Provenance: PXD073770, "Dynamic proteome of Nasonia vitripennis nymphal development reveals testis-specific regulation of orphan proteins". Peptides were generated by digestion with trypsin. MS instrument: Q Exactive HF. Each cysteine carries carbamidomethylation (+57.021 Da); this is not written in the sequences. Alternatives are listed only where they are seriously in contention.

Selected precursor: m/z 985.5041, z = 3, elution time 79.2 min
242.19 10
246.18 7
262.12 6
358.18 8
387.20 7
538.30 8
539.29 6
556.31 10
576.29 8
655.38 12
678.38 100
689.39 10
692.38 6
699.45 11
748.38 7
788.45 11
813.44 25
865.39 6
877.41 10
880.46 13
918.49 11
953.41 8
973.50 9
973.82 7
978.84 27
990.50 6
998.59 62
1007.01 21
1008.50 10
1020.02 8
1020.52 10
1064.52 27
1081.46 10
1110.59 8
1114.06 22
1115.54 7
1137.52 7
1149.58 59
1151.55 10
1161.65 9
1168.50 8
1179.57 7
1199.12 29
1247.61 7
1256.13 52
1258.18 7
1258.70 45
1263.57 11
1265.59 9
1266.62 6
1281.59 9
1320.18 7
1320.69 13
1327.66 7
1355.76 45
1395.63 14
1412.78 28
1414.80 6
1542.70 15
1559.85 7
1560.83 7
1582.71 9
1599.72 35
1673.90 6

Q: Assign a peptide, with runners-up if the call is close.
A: SEPWHTTNQSINFGPPYPIVINSEVK
Confidence: very likely, 90%
Other contenders: nothing close

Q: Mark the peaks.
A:
246.18 → y2
689.39 → y6
788.45 → y7
998.59 → y9
1161.65 → y10
1258.70 → y11
1355.76 → y12
678.38 → y12++
1412.78 → y13
1559.85 → y14
1673.90 → y15
953.41 → b8
1081.46 → b9
1168.50 → b10
1281.59 → b11
1395.63 → b12
1542.70 → b13
1599.72 → b14
1263.57 → b11-H2O
1582.71 → b14-NH3
262.12 → internal NF
358.18 → internal PPY